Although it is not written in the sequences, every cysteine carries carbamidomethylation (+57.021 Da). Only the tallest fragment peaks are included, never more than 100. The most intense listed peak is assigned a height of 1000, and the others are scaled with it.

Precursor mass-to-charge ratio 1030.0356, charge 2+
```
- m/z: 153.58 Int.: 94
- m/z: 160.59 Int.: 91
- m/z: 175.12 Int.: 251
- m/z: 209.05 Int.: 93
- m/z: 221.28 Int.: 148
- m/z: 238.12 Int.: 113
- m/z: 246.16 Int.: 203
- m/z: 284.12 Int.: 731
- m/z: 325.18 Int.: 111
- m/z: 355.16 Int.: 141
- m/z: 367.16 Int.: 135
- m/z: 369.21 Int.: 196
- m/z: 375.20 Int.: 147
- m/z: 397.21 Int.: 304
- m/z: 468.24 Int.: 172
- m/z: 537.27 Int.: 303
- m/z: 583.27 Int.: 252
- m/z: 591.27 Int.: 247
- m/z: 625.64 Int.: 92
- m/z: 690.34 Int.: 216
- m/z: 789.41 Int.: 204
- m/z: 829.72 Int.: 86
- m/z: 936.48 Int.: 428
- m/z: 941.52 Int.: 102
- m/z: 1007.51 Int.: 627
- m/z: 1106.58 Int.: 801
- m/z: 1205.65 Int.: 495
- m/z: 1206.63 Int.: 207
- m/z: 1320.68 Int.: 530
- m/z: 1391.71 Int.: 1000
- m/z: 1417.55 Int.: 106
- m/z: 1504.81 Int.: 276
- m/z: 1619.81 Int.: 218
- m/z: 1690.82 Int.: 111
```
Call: LGTPADIADVVAFVVSEEAR 0.99
PTMs: none
Formula: C91H147N23O31
Calculated monoisotopic mass: 2058.0633 Da
Stretches of unproven order: L1-P4, S16-E17
Fragment assignments:
y1 175.12
y2 246.16
internal-PAD 284.12
b4 369.21
y3 375.20
internal-PADI 397.21
internal-PADIA 468.24
b6-H2O 537.27
internal-PADIAD 583.27
y5 591.27
y6 690.34
y7 789.41
y8 936.48
y9 1007.51
y10 1106.58
y11 1205.65
y12 1320.68
y13 1391.71
y14 1504.81
y15 1619.81

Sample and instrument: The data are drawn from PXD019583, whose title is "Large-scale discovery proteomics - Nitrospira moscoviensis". The sample was obtained from Nitrospira moscoviensis. Sample conditions: run type: fraction series; strain: M-1; genome: NZ_CP011801.1; material: cells; medium: NOB mineral salts medium with nitrite; setting: membrane bioreactor, steady state; extract: soluble protein fraction, high pH reversed-phase fractionated; fraction: high pH fraction 6. Digest: trypsin. The data come from Q Exactive.